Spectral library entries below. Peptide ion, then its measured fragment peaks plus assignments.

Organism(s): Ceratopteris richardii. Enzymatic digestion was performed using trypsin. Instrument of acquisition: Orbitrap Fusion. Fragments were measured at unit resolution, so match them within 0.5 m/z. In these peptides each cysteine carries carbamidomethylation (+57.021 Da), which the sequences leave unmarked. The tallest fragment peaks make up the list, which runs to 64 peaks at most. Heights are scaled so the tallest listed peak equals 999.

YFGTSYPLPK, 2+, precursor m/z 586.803
mz = 283.1; abundance = 261; annotation = a(2)
mz = 311.2; abundance = 194; annotation = b(2)
mz = 312.2; abundance = 67
mz = 417.2; abundance = 80
mz = 454.4; abundance = 93; annotation = y(4)
mz = 463.1; abundance = 69
mz = 469.0; abundance = 89; annotation = b(4)
mz = 500.3; abundance = 82
mz = 503.9; abundance = 103
mz = 505.3; abundance = 80; annotation = y(9)^2+
mz = 512.8; abundance = 62
mz = 519.3; abundance = 262
mz = 520.4; abundance = 63
mz = 530.3; abundance = 66
mz = 538.2; abundance = 88; annotation = b(5)-H2O
mz = 543.8; abundance = 140
mz = 546.4; abundance = 79
mz = 555.1; abundance = 115
mz = 559.6; abundance = 116
mz = 568.4; abundance = 155
mz = 569.3; abundance = 111
mz = 570.6; abundance = 133
mz = 571.7; abundance = 107
mz = 573.5; abundance = 98
mz = 574.4; abundance = 77
mz = 575.2; abundance = 233
mz = 577.6; abundance = 844; annotation = prec-H2O^2+
mz = 578.3; abundance = 690
mz = 579.3; abundance = 97
mz = 580.3; abundance = 82
mz = 581.0; abundance = 110
mz = 605.0; abundance = 67
mz = 617.3; abundance = 78; annotation = y(5)
mz = 638.0; abundance = 106
mz = 661.8; abundance = 76
mz = 685.0; abundance = 82
mz = 698.5; abundance = 209
mz = 702.5; abundance = 133
mz = 704.4; abundance = 155; annotation = y(6)
mz = 705.4; abundance = 76; annotation = y(6) isotope
mz = 719.1; abundance = 78
mz = 744.0; abundance = 77
mz = 754.7; abundance = 105
mz = 755.4; abundance = 125
mz = 757.1; abundance = 77
mz = 777.6; abundance = 77
mz = 787.0; abundance = 707
mz = 788.1; abundance = 342
mz = 798.3; abundance = 66; annotation = b(7)-H2O
mz = 801.4; abundance = 63
mz = 805.5; abundance = 80; annotation = y(7)
mz = 813.6; abundance = 66
mz = 814.4; abundance = 96
mz = 822.3; abundance = 103
mz = 823.3; abundance = 108
mz = 844.5; abundance = 67; annotation = y(8)-H2O
mz = 862.4; abundance = 999; annotation = y(8)
mz = 863.4; abundance = 339; annotation = y(8) isotope
mz = 873.6; abundance = 70
mz = 911.4; abundance = 70; annotation = b(8)-H2O
mz = 929.5; abundance = 73; annotation = b(8)
mz = 930.4; abundance = 72
mz = 959.4; abundance = 173
mz = 960.4; abundance = 135
Match confidence: almost certain, 99%

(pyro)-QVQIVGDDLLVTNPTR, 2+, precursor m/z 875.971
mz = 339.1; abundance = 206; annotation = b(3)
mz = 373.2; abundance = 362; annotation = y(3)
mz = 374.2; abundance = 73; annotation = y(3) isotope
mz = 424.2; abundance = 128; annotation = a(4)
mz = 452.3; abundance = 220; annotation = b(4)
mz = 487.3; abundance = 604; annotation = y(4)
mz = 488.3; abundance = 169; annotation = y(4) isotope
mz = 551.3; abundance = 249; annotation = b(5)
mz = 552.3; abundance = 112; annotation = b(5) isotope
mz = 588.3; abundance = 991; annotation = y(5)
mz = 589.3; abundance = 333; annotation = y(5) isotope
mz = 590.4; abundance = 78
mz = 687.4; abundance = 696; annotation = y(6)
mz = 688.4; abundance = 296; annotation = y(6) isotope
mz = 689.4; abundance = 70
mz = 698.1; abundance = 76
mz = 762.1; abundance = 70; annotation = y(14)-H2O^2+
mz = 784.8; abundance = 81
mz = 797.5; abundance = 66
mz = 800.5; abundance = 247; annotation = y(7)
mz = 801.5; abundance = 111; annotation = y(7) isotope
mz = 804.6; abundance = 69
mz = 827.0; abundance = 63
mz = 838.4; abundance = 90; annotation = b(8)
mz = 839.3; abundance = 91
mz = 840.4; abundance = 72
mz = 845.7; abundance = 77
mz = 847.5; abundance = 61
mz = 849.8; abundance = 62
mz = 858.7; abundance = 268
mz = 864.2; abundance = 118
mz = 867.0; abundance = 130; annotation = prec-H2O^2+
mz = 913.6; abundance = 76; annotation = y(8)
mz = 933.1; abundance = 71
mz = 950.6; abundance = 82
mz = 951.4; abundance = 325; annotation = b(9)
mz = 952.4; abundance = 291
mz = 1006.7; abundance = 86
mz = 1028.1; abundance = 66
mz = 1046.4; abundance = 75; annotation = b(10)-H2O
mz = 1050.6; abundance = 98
mz = 1053.5; abundance = 67
mz = 1055.9; abundance = 66
mz = 1064.6; abundance = 835; annotation = b(10)
mz = 1065.6; abundance = 495; annotation = b(10) isotope
mz = 1066.5; abundance = 129
mz = 1143.6; abundance = 104; annotation = y(10)
mz = 1163.6; abundance = 999; annotation = b(11)
mz = 1164.6; abundance = 618; annotation = b(11) isotope
mz = 1165.6; abundance = 213
mz = 1182.6; abundance = 71; annotation = y(11)-H2O
mz = 1200.6; abundance = 651; annotation = y(11)
mz = 1201.6; abundance = 473; annotation = y(11) isotope
mz = 1202.8; abundance = 158
mz = 1220.8; abundance = 65
mz = 1246.7; abundance = 108; annotation = b(12)-H2O
mz = 1247.7; abundance = 62
mz = 1264.6; abundance = 581; annotation = b(12)
mz = 1265.7; abundance = 450; annotation = b(12) isotope
mz = 1266.7; abundance = 142
mz = 1299.7; abundance = 144; annotation = y(12)
mz = 1300.7; abundance = 130; annotation = y(12) isotope
mz = 1360.6; abundance = 95
mz = 1361.8; abundance = 99
Match confidence: almost certain, 99%

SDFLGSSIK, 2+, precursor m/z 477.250
mz = 157.0; abundance = 41
mz = 175.0; abundance = 39; annotation = a(2)
mz = 199.1; abundance = 33
mz = 203.0; abundance = 170; annotation = b(2)
mz = 227.2; abundance = 49
mz = 261.1; abundance = 23
mz = 340.2; abundance = 36
mz = 347.2; abundance = 42; annotation = y(3)
mz = 350.0; abundance = 307; annotation = b(3)
mz = 351.0; abundance = 77; annotation = b(3) isotope
mz = 376.2; abundance = 230; annotation = y(7)^2+
mz = 399.1; abundance = 55
mz = 417.1; abundance = 77; annotation = y(4)-NH3
mz = 418.1; abundance = 27; annotation = y(4)-NH3 isotope
mz = 430.2; abundance = 30
mz = 434.1; abundance = 97; annotation = y(4)
mz = 435.1; abundance = 115; annotation = a(4)
mz = 439.2; abundance = 62
mz = 441.0; abundance = 123
mz = 445.1; abundance = 100; annotation = b(4)-H2O
mz = 447.4; abundance = 25
mz = 449.4; abundance = 27
mz = 455.5; abundance = 370
mz = 456.2; abundance = 131
mz = 457.1; abundance = 31
mz = 459.2; abundance = 68
mz = 460.0; abundance = 26
mz = 460.9; abundance = 124
mz = 461.6; abundance = 67
mz = 462.3; abundance = 29
mz = 463.0; abundance = 402; annotation = b(4)
mz = 464.1; abundance = 124; annotation = b(4) isotope
mz = 465.0; abundance = 43
mz = 466.0; abundance = 29
mz = 466.8; abundance = 27
mz = 468.2; abundance = 447; annotation = prec-H2O^2+
mz = 469.2; abundance = 36
mz = 470.2; abundance = 59
mz = 490.2; abundance = 50
mz = 491.2; abundance = 999; annotation = y(5)
mz = 492.2; abundance = 254; annotation = y(5) isotope
mz = 501.5; abundance = 25
mz = 502.3; abundance = 29
mz = 517.1; abundance = 91
mz = 520.1; abundance = 32; annotation = b(5)
mz = 539.3; abundance = 61
mz = 573.2; abundance = 64
mz = 601.7; abundance = 25
mz = 604.2; abundance = 412; annotation = y(6)
mz = 605.2; abundance = 128; annotation = y(6) isotope
mz = 613.1; abundance = 24
mz = 616.2; abundance = 62
mz = 620.9; abundance = 146
mz = 621.8; abundance = 40
mz = 633.8; abundance = 81
mz = 640.4; abundance = 49
mz = 649.3; abundance = 844
mz = 650.2; abundance = 180
mz = 729.2; abundance = 189
mz = 736.2; abundance = 29
mz = 751.2; abundance = 709; annotation = y(7)
mz = 752.2; abundance = 280; annotation = y(7) isotope
mz = 789.1; abundance = 28
mz = 807.2; abundance = 33
Match confidence: almost certain, 99%

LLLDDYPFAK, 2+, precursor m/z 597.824
mz = 199.2; abundance = 103; annotation = a(2)
mz = 221.2; abundance = 25
mz = 227.1; abundance = 177; annotation = b(2)
mz = 340.2; abundance = 53; annotation = b(3)
mz = 455.3; abundance = 34; annotation = b(4)
mz = 462.3; abundance = 98; annotation = y(4)
mz = 476.0; abundance = 42
mz = 484.7; abundance = 138; annotation = y(8)^2+
mz = 485.4; abundance = 61
mz = 511.4; abundance = 35
mz = 527.2; abundance = 28
mz = 541.4; abundance = 57
mz = 552.4; abundance = 22; annotation = b(5)-H2O
mz = 559.1; abundance = 23
mz = 561.5; abundance = 22
mz = 562.6; abundance = 48
mz = 563.3; abundance = 44
mz = 565.9; abundance = 29
mz = 570.4; abundance = 57; annotation = b(5)
mz = 571.4; abundance = 22; annotation = b(5) isotope
mz = 575.3; abundance = 35
mz = 576.4; abundance = 39
mz = 577.7; abundance = 79
mz = 579.2; abundance = 40
mz = 580.2; abundance = 76
mz = 581.3; abundance = 39
mz = 582.5; abundance = 35
mz = 583.4; abundance = 61
mz = 585.1; abundance = 88
mz = 586.0; abundance = 82
mz = 588.4; abundance = 146
mz = 589.3; abundance = 179
mz = 615.3; abundance = 42
mz = 616.3; abundance = 23
mz = 625.4; abundance = 102; annotation = y(5)
mz = 654.0; abundance = 22
mz = 683.3; abundance = 27
mz = 706.8; abundance = 26
mz = 708.3; abundance = 24
mz = 711.3; abundance = 30
mz = 716.8; abundance = 34
mz = 733.4; abundance = 61; annotation = b(6)
mz = 734.4; abundance = 23; annotation = b(6) isotope
mz = 739.4; abundance = 48
mz = 740.3; abundance = 86; annotation = y(6)
mz = 741.3; abundance = 35; annotation = y(6) isotope
mz = 764.5; abundance = 35
mz = 765.5; abundance = 31
mz = 789.1; abundance = 25
mz = 790.1; abundance = 31
mz = 791.2; abundance = 49
mz = 792.0; abundance = 43
mz = 821.8; abundance = 30
mz = 822.7; abundance = 24
mz = 855.4; abundance = 356; annotation = y(7)
mz = 856.4; abundance = 163; annotation = y(7) isotope
mz = 945.4; abundance = 80
mz = 946.4; abundance = 56
mz = 967.7; abundance = 34
mz = 968.4; abundance = 999; annotation = y(8)
mz = 969.4; abundance = 429; annotation = y(8) isotope
mz = 970.3; abundance = 45
mz = 1048.5; abundance = 30; annotation = b(9)
mz = 1081.5; abundance = 34; annotation = y(9)
Match confidence: almost certain, 99%

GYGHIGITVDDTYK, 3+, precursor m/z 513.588
mz = 185.0; abundance = 67
mz = 192.9; abundance = 100; annotation = a(2)
mz = 201.1; abundance = 66
mz = 279.0; abundance = 148
mz = 335.7; abundance = 282
mz = 349.6; abundance = 165; annotation = b(7)^2+
mz = 370.7; abundance = 383; annotation = y(6)^2+
mz = 386.2; abundance = 339
mz = 391.1; abundance = 166; annotation = b(8)-H2O^2+
mz = 398.1; abundance = 324
mz = 399.1; abundance = 128
mz = 400.2; abundance = 395; annotation = b(8)^2+
mz = 412.1; abundance = 97; annotation = y(7)-H2O^2+
mz = 421.2; abundance = 866; annotation = y(7)^2+
mz = 422.1; abundance = 112
mz = 426.8; abundance = 204
mz = 431.0; abundance = 61
mz = 435.7; abundance = 261
mz = 440.8; abundance = 566
mz = 449.7; abundance = 366; annotation = b(9)^2+
mz = 452.7; abundance = 142
mz = 478.1; abundance = 76; annotation = y(8)^2+
mz = 479.0; abundance = 70
mz = 487.3; abundance = 69
mz = 490.3; abundance = 67
mz = 491.2; abundance = 67
mz = 495.2; abundance = 189
mz = 496.2; abundance = 166
mz = 498.3; abundance = 73
mz = 499.2; abundance = 65
mz = 501.5; abundance = 237
mz = 502.2; abundance = 62
mz = 503.5; abundance = 68
mz = 504.2; abundance = 385
mz = 505.1; abundance = 129
mz = 507.4; abundance = 328
mz = 526.1; abundance = 122; annotation = y(4)
mz = 555.9; abundance = 57
mz = 565.0; abundance = 74
mz = 572.2; abundance = 240
mz = 585.2; abundance = 65; annotation = b(6)
mz = 628.9; abundance = 502
mz = 641.1; abundance = 999; annotation = y(5)
mz = 642.1; abundance = 360; annotation = y(5) isotope
mz = 650.5; abundance = 167
mz = 651.3; abundance = 159
mz = 659.8; abundance = 683; annotation = y(12)^2+
mz = 660.7; abundance = 175
mz = 678.3; abundance = 750
mz = 679.2; abundance = 79
mz = 685.2; abundance = 63
mz = 686.2; abundance = 69
mz = 687.4; abundance = 59
mz = 698.1; abundance = 593; annotation = b(7)
mz = 699.2; abundance = 245; annotation = b(7) isotope
mz = 713.3; abundance = 69
mz = 740.1; abundance = 624; annotation = y(6)
mz = 741.1; abundance = 251
mz = 767.3; abundance = 56
mz = 781.2; abundance = 72; annotation = b(8)-H2O
mz = 799.1; abundance = 268; annotation = b(8)
mz = 800.1; abundance = 114; annotation = b(8) isotope
mz = 841.1; abundance = 230; annotation = y(7)
mz = 842.1; abundance = 114; annotation = y(7) isotope
Match confidence: almost certain, 99%